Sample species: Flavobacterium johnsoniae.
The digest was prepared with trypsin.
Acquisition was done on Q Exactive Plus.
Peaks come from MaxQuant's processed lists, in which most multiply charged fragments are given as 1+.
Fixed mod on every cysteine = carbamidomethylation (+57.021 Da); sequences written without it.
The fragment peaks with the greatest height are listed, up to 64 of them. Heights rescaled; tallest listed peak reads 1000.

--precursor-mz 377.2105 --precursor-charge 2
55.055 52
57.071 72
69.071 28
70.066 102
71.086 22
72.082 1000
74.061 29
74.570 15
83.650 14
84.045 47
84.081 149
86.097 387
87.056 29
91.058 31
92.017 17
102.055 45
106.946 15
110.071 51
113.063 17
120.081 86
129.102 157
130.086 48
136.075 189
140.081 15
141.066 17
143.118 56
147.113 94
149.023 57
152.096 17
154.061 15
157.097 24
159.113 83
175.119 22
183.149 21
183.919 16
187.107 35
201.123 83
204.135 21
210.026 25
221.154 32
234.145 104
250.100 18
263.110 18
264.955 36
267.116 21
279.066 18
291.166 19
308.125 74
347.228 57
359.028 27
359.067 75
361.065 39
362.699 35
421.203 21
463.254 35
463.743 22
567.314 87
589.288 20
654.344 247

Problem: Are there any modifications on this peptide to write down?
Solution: No, none to report.

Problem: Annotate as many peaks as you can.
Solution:
imm(V) 72.082
imm(L/I) 86.097
y6 654.344
imm(Y) 136.075
y1-H2O 129.102
imm(K-NH3) 84.081
y2 234.145
y1 147.113
y5 567.314
a2 159.113
int IS 201.123
int SGY 308.125
y3 347.228
y1-NH3 130.086
b2 187.107

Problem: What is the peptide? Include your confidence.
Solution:
  VSGYISK 0.90

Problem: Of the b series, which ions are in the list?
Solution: b2.

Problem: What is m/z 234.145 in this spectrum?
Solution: m/z 234.145 is labelled y2, which refers to the last 2 residues (SK), charge 1+.

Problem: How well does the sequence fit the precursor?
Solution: Using the theoretical m/z of 377.2107, one obtains an error of -0.5 ppm.